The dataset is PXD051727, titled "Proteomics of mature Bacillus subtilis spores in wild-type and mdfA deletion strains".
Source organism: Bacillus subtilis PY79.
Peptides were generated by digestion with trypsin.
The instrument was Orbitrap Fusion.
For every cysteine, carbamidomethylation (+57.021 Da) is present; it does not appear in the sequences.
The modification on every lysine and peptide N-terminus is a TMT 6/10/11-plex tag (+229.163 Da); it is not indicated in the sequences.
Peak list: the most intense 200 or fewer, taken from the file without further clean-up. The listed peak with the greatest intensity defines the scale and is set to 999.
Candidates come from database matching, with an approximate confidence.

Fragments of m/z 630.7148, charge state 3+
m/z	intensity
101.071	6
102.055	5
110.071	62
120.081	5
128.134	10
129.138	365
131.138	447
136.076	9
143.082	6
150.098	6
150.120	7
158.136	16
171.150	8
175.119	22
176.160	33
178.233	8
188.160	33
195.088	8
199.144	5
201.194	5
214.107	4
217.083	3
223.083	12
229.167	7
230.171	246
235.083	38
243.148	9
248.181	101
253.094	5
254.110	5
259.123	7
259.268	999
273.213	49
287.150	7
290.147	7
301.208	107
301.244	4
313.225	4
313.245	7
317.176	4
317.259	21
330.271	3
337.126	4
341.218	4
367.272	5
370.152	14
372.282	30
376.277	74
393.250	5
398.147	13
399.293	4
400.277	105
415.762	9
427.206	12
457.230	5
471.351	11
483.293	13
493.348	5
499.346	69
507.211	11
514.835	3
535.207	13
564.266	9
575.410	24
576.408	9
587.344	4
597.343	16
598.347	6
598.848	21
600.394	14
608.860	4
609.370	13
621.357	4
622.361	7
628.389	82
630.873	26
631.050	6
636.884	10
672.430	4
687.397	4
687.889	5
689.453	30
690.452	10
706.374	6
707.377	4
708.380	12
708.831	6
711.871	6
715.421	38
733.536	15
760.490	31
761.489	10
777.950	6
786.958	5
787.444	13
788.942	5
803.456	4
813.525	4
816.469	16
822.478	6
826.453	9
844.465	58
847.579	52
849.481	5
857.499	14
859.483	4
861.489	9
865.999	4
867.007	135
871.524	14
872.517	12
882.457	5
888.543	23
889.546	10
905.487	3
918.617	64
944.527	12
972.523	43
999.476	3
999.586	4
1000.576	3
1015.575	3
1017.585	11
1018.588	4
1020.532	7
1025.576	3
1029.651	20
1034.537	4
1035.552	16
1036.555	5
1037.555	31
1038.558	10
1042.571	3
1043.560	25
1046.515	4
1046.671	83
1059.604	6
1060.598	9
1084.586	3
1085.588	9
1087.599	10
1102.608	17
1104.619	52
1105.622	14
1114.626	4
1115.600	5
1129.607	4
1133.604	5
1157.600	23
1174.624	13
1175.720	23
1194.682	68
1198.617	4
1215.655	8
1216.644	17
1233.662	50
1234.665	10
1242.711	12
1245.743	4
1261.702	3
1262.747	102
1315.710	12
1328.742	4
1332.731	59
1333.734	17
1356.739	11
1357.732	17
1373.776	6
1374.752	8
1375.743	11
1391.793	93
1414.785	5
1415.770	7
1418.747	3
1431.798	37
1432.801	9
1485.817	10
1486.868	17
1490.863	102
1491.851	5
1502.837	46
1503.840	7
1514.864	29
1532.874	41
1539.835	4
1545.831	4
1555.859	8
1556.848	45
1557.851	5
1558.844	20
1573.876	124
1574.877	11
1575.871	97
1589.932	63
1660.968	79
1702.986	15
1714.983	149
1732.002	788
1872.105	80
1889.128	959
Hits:
1) AVVESEQANKK (prob. 99%)
PTMs: only the fixed ones
Molecular formula: C74[13C]12H147N18[15N]3O25
Theoretical neutral mass: 1889.1191 Da
Error: +1.9 ppm
Bond coverage: 10 of 10
Source protein: Small ribosomal subunit protein bS1 homolog (ypfD, P38494)
Protein positions: 168-178
Precursor neutral mass: 1889.123 Da
Order taken from the database: none
Fragment annotation:
ion	m/z
y_1	376.277
y_2	733.536
y_2++	367.272
y_3	847.579
y_4	918.617
y_5	1046.671
y_6	1175.720
y_7	1262.747
y_8	1391.793
y_9	1490.863
y_10	1589.932
b_1	301.208
b_2	400.277
b_3	499.346
b_4	628.389
b_5	715.421
b_6	844.465
b_7	972.523
b_8	1043.560
b_9	1157.600
b_10	1514.864
y_5-NH3	1029.651
y_8-H2O	1373.776
y_8-H2O++	687.397
y_8-NH3++	687.889
y_10-NH3++	786.958
b_6-H2O	826.453
a_1	273.213
a_2	372.282
a_3	471.351
a_4	600.394
a_6	816.469
a_7	944.527
a_9	1129.607
a_10	1486.868
immonium Q	101.071
immonium E	102.055
tag ion	230.171
tag reporter	128.134
tag reporter	129.138
tag reporter	131.138